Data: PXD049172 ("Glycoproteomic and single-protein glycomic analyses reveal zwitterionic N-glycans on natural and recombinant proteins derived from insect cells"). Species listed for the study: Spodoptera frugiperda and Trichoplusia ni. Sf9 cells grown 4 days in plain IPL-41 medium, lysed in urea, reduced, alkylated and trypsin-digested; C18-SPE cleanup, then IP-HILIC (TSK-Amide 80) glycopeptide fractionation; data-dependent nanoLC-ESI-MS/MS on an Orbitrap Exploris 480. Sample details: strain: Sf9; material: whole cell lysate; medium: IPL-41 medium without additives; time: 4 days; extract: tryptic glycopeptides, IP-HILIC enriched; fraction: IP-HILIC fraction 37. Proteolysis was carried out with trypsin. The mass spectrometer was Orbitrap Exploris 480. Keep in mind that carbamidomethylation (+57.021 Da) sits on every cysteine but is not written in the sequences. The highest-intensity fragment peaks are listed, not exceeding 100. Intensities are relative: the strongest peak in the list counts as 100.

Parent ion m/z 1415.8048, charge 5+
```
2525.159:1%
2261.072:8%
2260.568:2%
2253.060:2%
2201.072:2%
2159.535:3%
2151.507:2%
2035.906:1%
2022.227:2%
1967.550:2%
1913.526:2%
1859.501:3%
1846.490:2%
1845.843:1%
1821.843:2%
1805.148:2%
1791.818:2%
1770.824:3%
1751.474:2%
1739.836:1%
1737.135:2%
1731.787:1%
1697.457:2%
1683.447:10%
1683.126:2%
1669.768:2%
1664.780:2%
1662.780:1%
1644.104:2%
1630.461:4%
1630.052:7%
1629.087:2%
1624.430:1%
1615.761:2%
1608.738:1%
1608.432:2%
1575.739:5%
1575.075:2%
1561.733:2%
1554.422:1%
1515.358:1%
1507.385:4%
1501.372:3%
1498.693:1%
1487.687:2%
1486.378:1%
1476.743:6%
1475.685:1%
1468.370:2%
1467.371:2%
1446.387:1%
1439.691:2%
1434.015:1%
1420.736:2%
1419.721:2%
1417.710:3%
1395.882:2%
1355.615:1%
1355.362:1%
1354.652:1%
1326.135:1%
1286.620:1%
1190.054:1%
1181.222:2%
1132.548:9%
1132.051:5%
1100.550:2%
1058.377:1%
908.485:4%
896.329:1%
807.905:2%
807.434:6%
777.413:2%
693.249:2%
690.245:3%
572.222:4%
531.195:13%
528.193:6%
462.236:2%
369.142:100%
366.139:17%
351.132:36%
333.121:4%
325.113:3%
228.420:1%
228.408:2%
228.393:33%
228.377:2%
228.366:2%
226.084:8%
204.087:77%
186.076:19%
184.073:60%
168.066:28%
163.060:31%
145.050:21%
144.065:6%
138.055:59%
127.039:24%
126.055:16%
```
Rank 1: unassigned
Observed mass: 7073.988 Da